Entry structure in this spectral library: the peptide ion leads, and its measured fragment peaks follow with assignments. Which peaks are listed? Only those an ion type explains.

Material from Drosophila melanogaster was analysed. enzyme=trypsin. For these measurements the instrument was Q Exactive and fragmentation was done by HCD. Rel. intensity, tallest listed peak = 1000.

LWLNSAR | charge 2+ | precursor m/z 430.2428
158.093,69 = y1-NH3+
159.091,183 = immonium W
175.119,240 = y1+
272.175,334 = a2+
300.170,155 = b2+
315.167,32 = internal LNS
316.161,48 = y3-NH3+
333.187,60 = y3+
447.230,294 = y4+
543.289,60 = y5-NH3+
560.314,1000 = y5+
746.392,244 = y6+
Chance of being right: 99%